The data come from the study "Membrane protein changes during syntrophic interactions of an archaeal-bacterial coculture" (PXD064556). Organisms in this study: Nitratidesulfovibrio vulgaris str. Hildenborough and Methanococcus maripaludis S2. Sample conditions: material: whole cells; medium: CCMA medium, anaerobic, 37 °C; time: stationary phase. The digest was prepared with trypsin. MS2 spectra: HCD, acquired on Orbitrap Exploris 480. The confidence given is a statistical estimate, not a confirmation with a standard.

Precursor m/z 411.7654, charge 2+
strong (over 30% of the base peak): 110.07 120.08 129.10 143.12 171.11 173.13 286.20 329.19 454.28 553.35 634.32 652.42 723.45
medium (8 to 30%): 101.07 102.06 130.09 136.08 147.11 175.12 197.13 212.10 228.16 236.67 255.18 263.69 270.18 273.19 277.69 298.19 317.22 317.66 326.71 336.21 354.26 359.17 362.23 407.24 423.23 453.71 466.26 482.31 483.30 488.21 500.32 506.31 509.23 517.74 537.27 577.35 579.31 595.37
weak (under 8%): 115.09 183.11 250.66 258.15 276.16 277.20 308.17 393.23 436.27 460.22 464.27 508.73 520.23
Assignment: VAVVHGLK
Certainty: 0.99
Next best: none in contention
Formula: C38H67N11O9
Calculated mass: 821.5123 Da
Explained intensity: 46%
Species: Nitratidesulfovibrio vulgaris
Neutral mass: 821.516 Da
Residues whose order the peaks leave open: G6-L7
Fragment annotation:
723.45 → y7
652.42 → y6
143.12 → a2
553.35 → y5
129.10 → y1-H2O
171.11 → b2
454.28 → y4
110.07 → imm(H)
147.11 → y1
362.23 → y7++
130.09 → y1-NH3
317.22 → y3
407.24 → int(AVVH)
326.71 → y6++
506.31 → b5
270.18 → b3
336.21 → int(VVH)
308.17 → int(HGL)
393.23 → int(VVHG)
436.27 → y4-H2O